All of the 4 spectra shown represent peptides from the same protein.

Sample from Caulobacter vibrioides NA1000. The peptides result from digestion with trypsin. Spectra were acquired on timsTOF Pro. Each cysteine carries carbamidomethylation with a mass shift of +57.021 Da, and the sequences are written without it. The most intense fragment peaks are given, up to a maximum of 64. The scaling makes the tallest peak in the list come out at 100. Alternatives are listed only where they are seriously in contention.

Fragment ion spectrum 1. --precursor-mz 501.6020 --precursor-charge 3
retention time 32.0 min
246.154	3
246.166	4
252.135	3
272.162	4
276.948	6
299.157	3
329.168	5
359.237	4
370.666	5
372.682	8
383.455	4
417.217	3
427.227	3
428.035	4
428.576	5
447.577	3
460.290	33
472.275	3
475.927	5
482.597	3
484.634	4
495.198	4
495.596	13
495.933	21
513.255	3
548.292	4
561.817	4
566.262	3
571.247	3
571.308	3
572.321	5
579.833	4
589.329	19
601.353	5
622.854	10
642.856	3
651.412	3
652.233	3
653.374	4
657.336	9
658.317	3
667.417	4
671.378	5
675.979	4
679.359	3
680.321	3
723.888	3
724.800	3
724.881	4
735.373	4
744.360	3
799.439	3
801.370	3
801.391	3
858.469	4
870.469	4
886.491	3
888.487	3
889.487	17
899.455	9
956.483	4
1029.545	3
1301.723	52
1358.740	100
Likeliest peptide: GSGGSLRGEIETLAR, 0.99
Explained peaks:
m/z 246.154: y2+
m/z 359.237: y3+
m/z 460.290: y4+
m/z 589.329: y5+
m/z 888.487: y8+
m/z 622.854: y11++
m/z 1301.723: y12+
m/z 1358.740: y13+
m/z 482.597: y14+++
m/z 801.391: b9+
m/z 870.469: y8-H2O+
m/z 642.856: y12-NH3++
m/z 299.157: b7-H2O++
m/z 513.255: b11-H2O++
m/z 495.596: precursor-H2O+++
m/z 495.933: precursor-NH3+++

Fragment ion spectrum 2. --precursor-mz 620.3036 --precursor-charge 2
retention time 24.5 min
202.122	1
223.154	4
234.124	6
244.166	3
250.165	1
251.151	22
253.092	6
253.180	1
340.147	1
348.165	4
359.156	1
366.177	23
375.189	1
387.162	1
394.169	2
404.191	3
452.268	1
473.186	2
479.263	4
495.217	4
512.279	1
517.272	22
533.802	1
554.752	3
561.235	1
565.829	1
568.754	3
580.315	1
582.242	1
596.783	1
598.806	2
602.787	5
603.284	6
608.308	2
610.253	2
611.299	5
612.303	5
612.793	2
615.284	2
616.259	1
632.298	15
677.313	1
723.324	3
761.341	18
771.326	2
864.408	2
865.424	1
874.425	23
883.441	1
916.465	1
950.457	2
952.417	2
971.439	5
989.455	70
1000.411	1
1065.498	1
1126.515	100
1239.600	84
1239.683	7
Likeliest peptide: LHDLEDLNDR, 0.99
Explained peaks:
m/z 404.191: y3+
m/z 517.272: y4+
m/z 632.298: y5+
m/z 761.341: y6+
m/z 874.425: y7+
m/z 989.455: y8+
m/z 1126.515: y9+
m/z 251.151: b2+
m/z 366.177: b3+
m/z 479.263: b4+
m/z 608.308: b5+
m/z 723.324: b6+
m/z 950.457: b8+
m/z 1065.498: b9+
m/z 387.162: y3-NH3+
m/z 971.439: y8-H2O+
m/z 554.752: y9-H2O++
m/z 348.165: b3-H2O+
m/z 223.154: a2+
m/z 611.299: precursor-H2O++
m/z 1239.600: precursor+
m/z 253.092: int. HD
m/z 473.186: int. DLED
m/z 495.217: int. HDLE

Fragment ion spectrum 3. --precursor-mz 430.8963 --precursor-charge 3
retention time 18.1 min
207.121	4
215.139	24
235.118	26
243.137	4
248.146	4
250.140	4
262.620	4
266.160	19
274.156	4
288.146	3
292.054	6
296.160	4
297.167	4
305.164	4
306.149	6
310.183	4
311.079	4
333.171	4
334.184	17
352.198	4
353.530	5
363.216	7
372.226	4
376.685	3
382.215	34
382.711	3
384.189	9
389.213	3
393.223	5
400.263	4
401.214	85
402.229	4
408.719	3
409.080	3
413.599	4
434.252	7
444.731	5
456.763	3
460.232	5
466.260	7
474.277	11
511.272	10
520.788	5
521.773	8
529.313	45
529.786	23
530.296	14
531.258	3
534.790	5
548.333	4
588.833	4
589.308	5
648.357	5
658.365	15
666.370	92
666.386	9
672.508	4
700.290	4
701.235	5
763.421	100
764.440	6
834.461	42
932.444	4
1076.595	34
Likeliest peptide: DVELAPHKPER, 0.99
Explained peaks:
m/z 401.214: y3+
m/z 529.313: y4+
m/z 666.370: y5+
m/z 763.421: y6+
m/z 382.215: y6++
m/z 834.461: y7+
m/z 474.277: y8++
m/z 1076.595: y9+
m/z 384.189: y3-NH3+
m/z 648.357: y5-H2O+
m/z 529.786: y9-H2O++
m/z 235.118: int. PH
m/z 266.160: int. HK
m/z 363.216: int. PHK
m/z 434.252: int. APHK
m/z 589.308: int. PHKPE

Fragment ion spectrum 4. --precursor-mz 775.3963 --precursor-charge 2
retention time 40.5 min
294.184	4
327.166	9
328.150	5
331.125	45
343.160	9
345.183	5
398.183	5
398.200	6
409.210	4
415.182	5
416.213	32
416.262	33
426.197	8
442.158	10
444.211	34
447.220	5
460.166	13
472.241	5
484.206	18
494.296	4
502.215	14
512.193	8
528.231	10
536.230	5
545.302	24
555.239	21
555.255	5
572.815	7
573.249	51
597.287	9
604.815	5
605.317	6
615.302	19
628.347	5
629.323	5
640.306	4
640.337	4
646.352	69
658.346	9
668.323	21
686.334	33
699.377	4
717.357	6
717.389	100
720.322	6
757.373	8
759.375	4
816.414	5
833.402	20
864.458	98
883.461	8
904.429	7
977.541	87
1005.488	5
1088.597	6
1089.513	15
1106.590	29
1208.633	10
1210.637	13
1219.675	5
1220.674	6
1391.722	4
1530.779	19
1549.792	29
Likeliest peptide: ASGDLELFATEGLAR, 0.99
Explained peaks:
m/z 416.262: y4+
m/z 545.302: y5+
m/z 646.352: y6+
m/z 717.389: y7+
m/z 864.458: y8+
m/z 977.541: y9+
m/z 1106.590: y10+
m/z 1219.675: y11+
m/z 1391.722: y13+
m/z 331.125: b4+
m/z 444.211: b5+
m/z 573.249: b6+
m/z 686.334: b7+
m/z 833.402: b8+
m/z 904.429: b9+
m/z 1005.488: b10+
m/z 628.347: y6-H2O+
m/z 629.323: y6-NH3+
m/z 699.377: y7-H2O+
m/z 426.197: b5-H2O+
m/z 555.239: b6-H2O+
m/z 668.323: b7-H2O+
m/z 416.213: a5+
m/z 1549.792: precursor+
m/z 415.182: int. GDLE
m/z 1220.674: y11+ 13C

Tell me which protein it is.
phosphoenolpyruvate--protein phosphotransferase (ptsP, A0A0H3C823).

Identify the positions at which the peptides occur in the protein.
ASGDLELFATEGLAR (55-69), DVELAPHKPER (176-186), LHDLEDLNDR (307-316), GSGGSLRGEIETLAR (734-748).

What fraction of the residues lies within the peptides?
Covered residues: 51/754 (7%).